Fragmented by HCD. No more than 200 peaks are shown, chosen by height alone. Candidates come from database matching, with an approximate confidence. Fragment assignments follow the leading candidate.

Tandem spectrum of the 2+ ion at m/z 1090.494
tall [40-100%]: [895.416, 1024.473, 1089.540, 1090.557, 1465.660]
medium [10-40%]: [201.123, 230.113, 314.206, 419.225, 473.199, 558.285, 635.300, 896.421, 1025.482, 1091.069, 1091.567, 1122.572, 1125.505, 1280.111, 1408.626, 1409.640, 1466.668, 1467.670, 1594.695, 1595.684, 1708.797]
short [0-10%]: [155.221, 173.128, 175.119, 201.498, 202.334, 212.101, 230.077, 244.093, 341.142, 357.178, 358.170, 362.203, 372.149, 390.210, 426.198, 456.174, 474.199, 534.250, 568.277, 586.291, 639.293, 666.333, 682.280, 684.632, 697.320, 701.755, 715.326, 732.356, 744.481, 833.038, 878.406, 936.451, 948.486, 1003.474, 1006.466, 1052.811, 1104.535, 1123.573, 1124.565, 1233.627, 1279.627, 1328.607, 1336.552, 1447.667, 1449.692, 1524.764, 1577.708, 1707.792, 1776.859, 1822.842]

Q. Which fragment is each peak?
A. 362.203 (y(3)), 419.225 (y(4)), 534.250 (y(5)), 635.300 (y(6)), 895.416 (y(8)), 1125.505 (y(10)), 1408.626 (y(12)), 1465.660 (y(13)), 1594.695 (y(14)), 1707.792 (y(15)), 230.113 (b(2)), 358.170 (b(3)), 473.199 (b(4)), 586.291 (b(5)), 715.326 (b(6)), 212.101 (b(2)-H2O), 341.142 (b(3)-NH3), 456.174 (b(4)-NH3), 568.277 (b(5)-H2O), 697.320 (b(6)-H2O), 558.285 (a(5)), 244.093 (internal QD), 357.178 (internal QDI), 372.149 (internal QQD), 474.199 (b(4) iso1), 896.421 (y(8) iso1), 1409.640 (y(12) iso1), 1466.668 (y(13) iso1), 1467.670 (y(13) iso2), 1595.684 (y(14) iso1)

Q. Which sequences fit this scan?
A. TQQDIEGPWTEPYTDGSQK, firm, 99%

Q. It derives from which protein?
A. Inositol-trisphosphate 3-kinase C (ITPKC, Q96DU7), residues 233 to 251.

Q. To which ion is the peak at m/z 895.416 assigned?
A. That peak, m/z 895.416, is y(8): the last 8 residues (PYTDGSQK), charge 1+.

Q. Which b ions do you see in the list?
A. b2, b3, b4, b5 and b6.